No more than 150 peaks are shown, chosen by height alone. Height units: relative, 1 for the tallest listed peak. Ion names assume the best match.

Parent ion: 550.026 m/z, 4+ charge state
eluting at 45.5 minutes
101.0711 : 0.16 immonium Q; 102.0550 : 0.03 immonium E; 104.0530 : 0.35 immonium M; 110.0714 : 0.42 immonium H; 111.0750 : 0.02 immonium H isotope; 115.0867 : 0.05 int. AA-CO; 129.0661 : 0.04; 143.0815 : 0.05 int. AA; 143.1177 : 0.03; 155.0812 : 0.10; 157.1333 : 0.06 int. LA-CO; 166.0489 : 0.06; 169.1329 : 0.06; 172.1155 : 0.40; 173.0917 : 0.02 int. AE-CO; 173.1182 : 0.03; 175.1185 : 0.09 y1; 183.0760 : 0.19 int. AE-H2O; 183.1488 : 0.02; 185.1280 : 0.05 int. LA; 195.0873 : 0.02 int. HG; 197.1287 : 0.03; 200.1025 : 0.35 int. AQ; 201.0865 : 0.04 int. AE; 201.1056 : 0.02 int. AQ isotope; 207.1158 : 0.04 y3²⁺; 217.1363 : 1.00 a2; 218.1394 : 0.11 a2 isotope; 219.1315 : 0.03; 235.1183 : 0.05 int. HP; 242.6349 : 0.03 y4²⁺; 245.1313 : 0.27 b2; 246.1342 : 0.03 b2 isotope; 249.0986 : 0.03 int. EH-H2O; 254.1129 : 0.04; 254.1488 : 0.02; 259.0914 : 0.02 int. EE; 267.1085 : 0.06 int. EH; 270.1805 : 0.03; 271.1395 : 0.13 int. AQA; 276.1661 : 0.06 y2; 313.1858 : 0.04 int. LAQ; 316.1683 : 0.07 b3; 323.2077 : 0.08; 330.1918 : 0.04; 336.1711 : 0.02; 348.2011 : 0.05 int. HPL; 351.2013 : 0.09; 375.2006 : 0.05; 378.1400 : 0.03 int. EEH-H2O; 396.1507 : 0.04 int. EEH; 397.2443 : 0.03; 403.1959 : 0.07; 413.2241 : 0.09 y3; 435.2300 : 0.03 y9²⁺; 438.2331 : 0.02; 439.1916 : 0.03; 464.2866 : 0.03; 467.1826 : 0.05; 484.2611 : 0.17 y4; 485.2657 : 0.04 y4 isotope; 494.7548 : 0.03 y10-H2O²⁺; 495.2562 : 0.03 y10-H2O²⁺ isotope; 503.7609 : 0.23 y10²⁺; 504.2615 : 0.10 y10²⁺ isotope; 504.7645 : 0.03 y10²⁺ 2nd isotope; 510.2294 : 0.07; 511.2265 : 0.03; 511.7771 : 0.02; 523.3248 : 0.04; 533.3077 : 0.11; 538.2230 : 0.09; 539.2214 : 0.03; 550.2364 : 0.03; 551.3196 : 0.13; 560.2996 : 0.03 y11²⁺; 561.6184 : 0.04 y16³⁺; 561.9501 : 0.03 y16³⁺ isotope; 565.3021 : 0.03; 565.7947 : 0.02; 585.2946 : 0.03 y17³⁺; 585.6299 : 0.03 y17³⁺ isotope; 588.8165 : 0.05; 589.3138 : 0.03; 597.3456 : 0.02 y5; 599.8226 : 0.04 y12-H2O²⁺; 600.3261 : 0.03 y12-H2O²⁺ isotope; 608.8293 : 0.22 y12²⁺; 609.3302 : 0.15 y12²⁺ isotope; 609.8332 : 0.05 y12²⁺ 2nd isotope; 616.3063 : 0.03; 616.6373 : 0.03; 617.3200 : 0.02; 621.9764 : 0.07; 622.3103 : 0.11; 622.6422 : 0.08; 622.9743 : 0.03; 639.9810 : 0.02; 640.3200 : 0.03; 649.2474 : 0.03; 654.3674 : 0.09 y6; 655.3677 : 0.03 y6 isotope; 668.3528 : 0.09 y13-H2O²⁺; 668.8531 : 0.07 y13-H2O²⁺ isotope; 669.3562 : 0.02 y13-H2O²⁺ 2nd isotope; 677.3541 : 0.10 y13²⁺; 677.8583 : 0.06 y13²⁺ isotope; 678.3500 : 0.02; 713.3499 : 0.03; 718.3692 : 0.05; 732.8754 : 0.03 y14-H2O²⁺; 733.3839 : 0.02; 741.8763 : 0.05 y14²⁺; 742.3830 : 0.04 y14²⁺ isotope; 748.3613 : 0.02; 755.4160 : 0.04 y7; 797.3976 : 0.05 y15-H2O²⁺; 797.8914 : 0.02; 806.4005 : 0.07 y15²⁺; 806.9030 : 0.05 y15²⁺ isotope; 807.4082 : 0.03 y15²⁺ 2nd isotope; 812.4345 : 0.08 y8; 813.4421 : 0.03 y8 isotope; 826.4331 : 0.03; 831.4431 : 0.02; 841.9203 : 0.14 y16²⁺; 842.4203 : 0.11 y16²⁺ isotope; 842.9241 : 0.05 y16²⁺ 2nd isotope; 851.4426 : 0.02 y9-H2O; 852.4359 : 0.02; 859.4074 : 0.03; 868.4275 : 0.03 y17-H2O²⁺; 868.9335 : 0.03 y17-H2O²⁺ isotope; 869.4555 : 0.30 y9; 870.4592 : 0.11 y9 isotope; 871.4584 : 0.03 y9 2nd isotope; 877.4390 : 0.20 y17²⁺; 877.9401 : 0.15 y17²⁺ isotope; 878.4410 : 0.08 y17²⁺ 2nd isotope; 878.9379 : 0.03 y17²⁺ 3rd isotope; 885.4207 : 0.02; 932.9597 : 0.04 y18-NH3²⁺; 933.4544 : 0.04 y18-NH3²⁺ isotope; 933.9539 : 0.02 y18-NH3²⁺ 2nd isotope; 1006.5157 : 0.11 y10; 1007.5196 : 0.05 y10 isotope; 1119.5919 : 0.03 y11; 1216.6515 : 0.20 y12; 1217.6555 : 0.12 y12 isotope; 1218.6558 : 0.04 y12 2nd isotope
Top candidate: MLAQAAEEHPLHGGTGIAHTR, probability 99%
Modifications: none
Formula: C93H149N31O29S
Calculated mass: 2196.0858 Da
Backbone bonds with an ion: 19 of 20
Specificity: one end was not made by the enzyme
Order not fixed by the main ion series: M1-L2

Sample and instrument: Proteolysis: trypsin. The spectra come from Q Exactive HF, and fragmentation was by HCD.